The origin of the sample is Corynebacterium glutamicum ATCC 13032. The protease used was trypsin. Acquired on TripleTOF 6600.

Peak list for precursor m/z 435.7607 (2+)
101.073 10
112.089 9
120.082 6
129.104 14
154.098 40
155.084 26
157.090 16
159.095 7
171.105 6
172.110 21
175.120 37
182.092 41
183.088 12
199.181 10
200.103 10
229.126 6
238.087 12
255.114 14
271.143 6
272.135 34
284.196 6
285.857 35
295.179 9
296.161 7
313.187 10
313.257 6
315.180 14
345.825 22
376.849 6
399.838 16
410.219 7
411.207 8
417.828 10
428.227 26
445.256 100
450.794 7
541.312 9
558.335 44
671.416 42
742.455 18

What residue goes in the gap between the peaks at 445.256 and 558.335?
The peaks are 113.079 apart, matching leucine or isoleucine (L/I) with residue mass 113.084.

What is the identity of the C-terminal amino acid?
It is arginine (R).

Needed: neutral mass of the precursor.
869.507 Da, calculated as (m/z − 1.00728) × 2.

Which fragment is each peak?
y(1) +R: 175.120
y(4) +GVN: 445.256
y(5) +I: 558.335
y(6) +L: 671.416
y(7) +A: 742.455
b(2) +QA: 200.103
b(3) +L: 313.187
y(2)-NH3: 272.135
y(4)-NH3: 428.227
y(5)-NH3: 541.312
b(2)-H2O: 182.092
b(3)-H2O: 295.179
b(3)-NH3: 296.161
a(2): 172.110
int LIG: 284.196
immonium R-NH3: 112.089

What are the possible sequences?
QALIGVNR
Conf.: high
Also possible: none in contention